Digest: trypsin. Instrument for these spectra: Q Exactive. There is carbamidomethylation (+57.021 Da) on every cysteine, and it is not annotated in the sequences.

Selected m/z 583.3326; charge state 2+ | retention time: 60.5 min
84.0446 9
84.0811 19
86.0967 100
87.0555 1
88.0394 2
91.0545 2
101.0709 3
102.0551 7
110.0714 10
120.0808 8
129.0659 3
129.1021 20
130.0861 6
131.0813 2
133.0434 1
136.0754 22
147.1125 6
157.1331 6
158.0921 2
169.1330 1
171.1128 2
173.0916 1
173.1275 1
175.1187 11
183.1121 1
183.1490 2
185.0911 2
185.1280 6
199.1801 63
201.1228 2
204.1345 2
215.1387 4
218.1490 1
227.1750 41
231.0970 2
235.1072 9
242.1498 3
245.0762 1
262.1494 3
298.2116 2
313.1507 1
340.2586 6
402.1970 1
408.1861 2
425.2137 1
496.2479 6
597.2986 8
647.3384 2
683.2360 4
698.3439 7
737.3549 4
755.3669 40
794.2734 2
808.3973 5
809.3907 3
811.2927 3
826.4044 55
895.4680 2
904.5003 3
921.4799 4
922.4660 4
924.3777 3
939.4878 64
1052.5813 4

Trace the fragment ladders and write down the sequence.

The precursor at m/z 583.3326 with charge 2+ has a neutral mass of 1164.651 Da.

y series, read from the C-terminus, starting from water plus a proton (19.018):
y1 175.1187: +156.1009 = R
y2 262.1494: +87.0307 = S
y3 425.2137: +163.0643 = Y
y4 496.2479: +71.0342 = A
y5 597.2986: +101.0507 = T
y6 698.3439: +101.0453 = T
y7 755.3669: +57.0230 = G
y8 826.4044: +71.0375 = A
y9 939.4878: +113.0834 = L/I
y10 1052.5813: +113.0935 = L/I
End of the y ladder to MH+: 113.08 = L/I

Reading the b ions from the N-terminus, with a proton (1.007) as the start:
b2 227.1750: +226.1677 = tentatively L/I + L/I
b3 340.2586: +113.0836 = L/I

matched_peptide = IIIAGTTAYSR; calculated_mass = 1164.650 Da. The ladders do not distinguish L from I.

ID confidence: secure
Assignments: 175.1187 (y1), 262.1494 (y2), 425.2137 (y3), 496.2479 (y4), 597.2986 (y5), 698.3439 (y6), 755.3669 (y7), 826.4044 (y8), 939.4878 (y9), 1052.5813 (y10), 227.1750 (b2), 340.2586 (b3), 158.0921 (y1-NH3), 408.1861 (y3-NH3), 737.3549 (y7-H2O), 808.3973 (y8-H2O), 921.4799 (y9-H2O), 922.4660 (y9-NH3), 199.1801 (a2), 101.0709 (internal AG-CO), 129.0659 (internal AG), 157.1331 (internal IA-CO), 173.0916 (internal TA), 185.1280 (internal IA), 235.1072 (internal AY), 242.1498 (internal IAG), 298.2116 (internal IIA), 86.0967 (imm(L/I)), 136.0754 (imm(Y))